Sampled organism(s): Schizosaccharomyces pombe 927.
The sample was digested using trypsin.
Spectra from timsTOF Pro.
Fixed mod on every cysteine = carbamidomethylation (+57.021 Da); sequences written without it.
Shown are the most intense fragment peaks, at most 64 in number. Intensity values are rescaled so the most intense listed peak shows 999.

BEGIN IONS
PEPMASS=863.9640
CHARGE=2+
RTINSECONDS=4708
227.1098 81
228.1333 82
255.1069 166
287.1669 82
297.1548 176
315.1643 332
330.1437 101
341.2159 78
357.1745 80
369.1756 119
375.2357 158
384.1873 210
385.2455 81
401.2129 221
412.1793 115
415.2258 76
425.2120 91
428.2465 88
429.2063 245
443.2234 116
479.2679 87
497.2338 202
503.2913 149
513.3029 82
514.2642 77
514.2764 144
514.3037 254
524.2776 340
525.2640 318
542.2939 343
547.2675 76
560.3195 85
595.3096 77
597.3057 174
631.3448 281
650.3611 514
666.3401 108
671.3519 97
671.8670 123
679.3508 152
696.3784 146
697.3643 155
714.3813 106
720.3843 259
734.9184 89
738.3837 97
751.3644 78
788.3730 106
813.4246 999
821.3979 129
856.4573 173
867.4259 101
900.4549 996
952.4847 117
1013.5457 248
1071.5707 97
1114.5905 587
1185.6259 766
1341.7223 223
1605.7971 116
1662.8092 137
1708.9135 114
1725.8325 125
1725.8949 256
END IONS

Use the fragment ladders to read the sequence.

The 2+ precursor at m/z 863.9640 corresponds to a neutral mass of 1725.913 Da.

The y-ion series, read from the C-terminus, with a start of 19.018 (water plus a proton):
y 375.2357: +356.2179 = residues not identified by this step
y 503.2913: +128.0556 = Q
y 650.3611: +147.0698 = F
y 813.4246: +163.0635 = Y
y 900.4549: +87.0303 = S
y 1013.5457: +113.0908 = L/I
y 1114.5905: +101.0448 = T
y 1185.6259: +71.0354 = A
y 1341.7223: +156.0964 = possibly R, or G + V
End of the y ladder to MH+: 385.20 = residues not identified by this step

The b ladder begins at 1.007 (a proton) and is read from the N-terminus:
b2 228.1333: +227.1260 = possibly A + R, or L/I + N, or Q + V
b3 315.1643: +87.0310 = S
b 443.2234: +128.0591 = possibly Q, or A + G
b 542.2939: +99.0705 = V
b 714.3813: +172.0874 = possibly A + T

From b 315.1643, y 1341.7223 and the neutral mass: 71.04 = A
From b 443.2234, y 1341.7223 and the neutral mass: 57.02 = G

Reading, N- to C-terminus: [227.1260 Da]SAGVATLSYFQ[356.2179 Da] (unresolved stretches are given as masses). I and L are not distinguished.

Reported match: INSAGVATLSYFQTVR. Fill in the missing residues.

IN accounts for the 227.1260 gap (calc. 227.127).
TVR accounts for the 356.2179 gap (calc. 356.217).
The whole peptide comes to 1725.905 Da, against 1725.913 measured.

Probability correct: 0.99
Interpreted peaks:
- y6, 813.4246
- y7, 900.4549
- y10, 1185.6259
- y9, 1114.5905
- y5, 650.3611
- b6, 542.2939
- b6-H2O, 524.2776
- b3, 315.1643
- b6-NH3, 525.2640
- y8, 1013.5457
- y12, 1341.7223
- b3-H2O, 297.1548
- y3, 375.2357
- y4, 503.2913
- b8-H2O, 696.3784
- b4-NH3, 369.1756
- b5, 443.2234
- b8, 714.3813
- y12^2, 671.3519
- b5-H2O, 425.2120
- b2, 228.1333
- a3, 287.1669
- int. VATL, 385.2455
- b7-H2O, 595.3096